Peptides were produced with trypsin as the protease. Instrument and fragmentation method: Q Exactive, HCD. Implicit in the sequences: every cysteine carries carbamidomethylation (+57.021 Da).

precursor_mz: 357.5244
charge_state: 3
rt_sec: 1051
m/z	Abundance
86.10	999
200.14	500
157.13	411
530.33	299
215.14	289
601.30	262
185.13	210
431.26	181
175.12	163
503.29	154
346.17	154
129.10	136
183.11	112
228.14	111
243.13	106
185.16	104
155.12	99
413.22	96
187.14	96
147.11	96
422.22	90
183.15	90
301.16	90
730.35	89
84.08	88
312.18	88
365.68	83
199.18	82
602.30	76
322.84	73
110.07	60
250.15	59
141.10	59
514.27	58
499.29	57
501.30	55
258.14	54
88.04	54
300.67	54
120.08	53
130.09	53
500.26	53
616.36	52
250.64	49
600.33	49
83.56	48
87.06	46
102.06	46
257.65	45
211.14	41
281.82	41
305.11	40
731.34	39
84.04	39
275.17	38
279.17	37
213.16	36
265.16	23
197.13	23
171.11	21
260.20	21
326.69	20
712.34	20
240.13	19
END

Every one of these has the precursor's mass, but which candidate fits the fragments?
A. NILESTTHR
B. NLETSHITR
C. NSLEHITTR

A, peptide NILESTTHR. Matched b and y fragment ions: 10 for A, 3 for B and 1 for C.

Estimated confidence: secure
Labelled peaks:
84.04: imm. E-18
86.10: imm. L/I
87.06: a(1)
102.06: imm. E
110.07: imm. H
175.12: y(1)
200.14: a(2)
215.14: int LE-28
228.14: b(2)
243.13: int LE
281.82: y(7)^3
301.16: y(5)^2
312.18: y(2)
365.68: y(6)^2
413.22: y(3)
422.22: y(7)^2
514.27: y(4)
601.30: y(5)
712.34: y(6)-18
730.35: y(6)